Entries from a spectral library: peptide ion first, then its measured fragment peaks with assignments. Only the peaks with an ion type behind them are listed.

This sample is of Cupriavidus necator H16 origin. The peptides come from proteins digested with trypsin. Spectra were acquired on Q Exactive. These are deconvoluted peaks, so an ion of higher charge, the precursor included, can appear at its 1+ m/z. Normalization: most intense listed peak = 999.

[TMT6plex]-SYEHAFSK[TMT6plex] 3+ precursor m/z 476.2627
102.0561	63	Imm-E
110.0723	999	Imm-H
120.0818	190	Imm-F
136.0766	204	Imm-Y
230.1717	603	tag ion
317.2044	73	b1
376.2778	320	y1
452.2730	42	a2
463.3099	228	y2
480.2678	110	b2
517.2545	64	b7-H2O++
581.3153	135	a3
609.3105	550	b3
610.3784	210	y3
681.4156	121	y4
718.3760	55	a4
746.3710	409	b4
817.4058	41	b5
Match probability: 99%

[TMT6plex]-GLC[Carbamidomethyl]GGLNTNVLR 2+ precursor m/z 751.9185
112.0878	26	Imm-R-NH3
157.1093	12	y1-H2O
158.0932	34	y1-NH3
175.1198	215	y1
228.1354	11	internal GGL
230.1713	254	tag ion
259.1980	23	a1
271.1776	32	y2-NH3
275.0825	10	internal C[Carbamidomethyl]GG
287.1949	101	b1
372.2822	50	a2
387.2737	14	y3
400.2773	58	b2
484.2897	20	y4-NH3
501.3165	15	y4
532.3130	16	a3
560.3094	32	b3
602.3613	11	y5
617.3301	21	b4
674.3502	99	b5
699.3800	15	y6-NH3
716.4046	12	y6
742.9161	18	p-H2O++
759.4404	30	a6
787.4348	81	b6
886.5125	16	y8
901.4772	52	b7
943.5333	42	y9
984.5173	45	b8-H2O
1002.5267	72	b8
1088.5778	10	a9
1103.5649	60	y10
1116.5680	69	b9
1215.6405	80	b10
1328.7111	20	b11
1502.8337	999	p
Match probability: 99%

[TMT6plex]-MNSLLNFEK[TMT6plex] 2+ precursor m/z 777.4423
102.0559	53	Imm-E
104.0539	43	Imm-M
120.0817	179	Imm-F
230.1715	815	tag ion
333.2175	74	a1
361.2121	138	b1
376.2774	356	y1
475.2564	65	b2
505.3204	64	y2
534.2919	47	a3
562.2877	134	b3
647.3760	42	a4
652.3890	79	y3
675.3722	150	b4
766.4321	109	y4
788.4552	114	b5
879.5142	86	y5
902.4970	102	b6
992.6005	25	y6
1079.6313	24	y7
1178.6102	45	b8
1193.6772	54	y8
1553.8832	999	p
Match probability: 99%

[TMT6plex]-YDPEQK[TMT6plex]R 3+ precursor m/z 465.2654
101.0719	42	Imm-Q
102.0559	27	Imm-E
112.0879	43	Imm-R-NH3
136.0765	65	Imm-Y
158.0934	41	y1-NH3
175.1200	182	y1
199.1089	26	internal PE-CO
227.1038	24	internal PE
230.1715	310	tag ion
365.2411	28	a1
393.2357	74	b1
508.2626	539	b2
515.3514	21	y2-NH3
605.3164	15	b3
643.4102	33	y3-NH3
660.4387	90	y3
734.3580	25	b4
869.5094	58	y5-NH3
886.5346	999	y5
1219.6768	13	b6
1393.7894	186	p
Match probability: 95%

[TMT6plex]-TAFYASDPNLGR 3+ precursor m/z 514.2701
112.0880	58	Imm-R-NH3
120.0818	199	Imm-F
136.0767	878	Imm-Y
141.0669	73	internal AS-H2O
143.1189	58	internal LG-CO
158.0935	85	y1-NH3
159.0775	24	internal AS
171.1136	28	internal LG
175.1202	342	y1
184.1093	57	internal PN-CO
200.1406	26	internal NL-CO
212.1045	153	internal PN
215.1155	31	y2-NH3
228.1357	39	internal NL
230.1718	338	tag ion
232.1420	63	y2
325.1888	46	internal PNL
331.2200	113	b1
345.2266	66	y3
374.2590	85	a2
402.2572	386	b2
442.2442	55	y4-NH3
459.2699	131	y4
521.3309	161	a3
539.2971	88	y5-NH3
549.3262	744	b3
556.3229	999	y5
684.3950	116	a4
712.3898	320	b4
758.3820	81	y7
783.4250	58	b5
829.4180	37	y8
985.4853	25	b7
Match probability: 99%